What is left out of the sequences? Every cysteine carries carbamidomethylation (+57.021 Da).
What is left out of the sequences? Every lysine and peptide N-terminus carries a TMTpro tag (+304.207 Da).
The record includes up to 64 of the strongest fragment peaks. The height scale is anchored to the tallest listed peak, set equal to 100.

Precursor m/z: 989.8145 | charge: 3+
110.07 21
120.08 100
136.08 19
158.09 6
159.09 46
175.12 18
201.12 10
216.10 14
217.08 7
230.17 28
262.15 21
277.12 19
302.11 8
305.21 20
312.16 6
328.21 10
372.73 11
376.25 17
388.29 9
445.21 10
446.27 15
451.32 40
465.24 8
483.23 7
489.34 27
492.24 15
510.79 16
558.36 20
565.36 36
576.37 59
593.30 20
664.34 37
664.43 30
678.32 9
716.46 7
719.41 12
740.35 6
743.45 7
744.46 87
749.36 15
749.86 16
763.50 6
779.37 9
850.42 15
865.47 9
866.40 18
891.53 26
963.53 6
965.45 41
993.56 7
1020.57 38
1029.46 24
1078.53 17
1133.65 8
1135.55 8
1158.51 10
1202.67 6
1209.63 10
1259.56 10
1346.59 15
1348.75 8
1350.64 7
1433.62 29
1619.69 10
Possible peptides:
- ALSPAFELSQWSSTEYSTWTESR (confidence 99%)
Modifications: only the fixed ones
Formula: C127[13C]7H196N30[15N]2O44
Monoisotopic mass: 2966.4259 Da
Mass error: -1.4 ppm
Matched intensity: 61%
Bonds covered: 19 of 22
Protein match: Nicastrin (NCSTN, Q92542)
Location: 630-652
Taxon: Homo sapiens
Stretches of unproven order: P4-A5, S9-Q10, T20-E21
Matched peaks:
ion	m/z
imm. F	120.08
imm. Y	136.08
y1-NH3	158.09
imm. W	159.09
y1	175.12
int LS	201.12
int SQ	216.10
int ES	217.08
y2	262.15
int FE	277.12
whole tag	305.21
b1	376.25
int PAFE	445.21
b2	489.34
y4	492.24
b3-H2O	558.36
b3	576.37
y5	678.32
a5	716.46
b5	744.46
y6	779.37
y7	866.40
b6	891.53
b7	1020.57
y8	1029.46
b8	1133.65
y9	1158.51
b9-H2O	1202.67
y10	1259.56
y11	1346.59
b10	1348.75
y12	1433.62
y13	1619.69

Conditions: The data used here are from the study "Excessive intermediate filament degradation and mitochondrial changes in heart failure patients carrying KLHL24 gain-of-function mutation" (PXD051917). The biological material was derived from Homo sapiens. Protease for the digest: trypsin. For these measurements the instrument was Orbitrap Exploris 480 and fragmentation was done by HCD.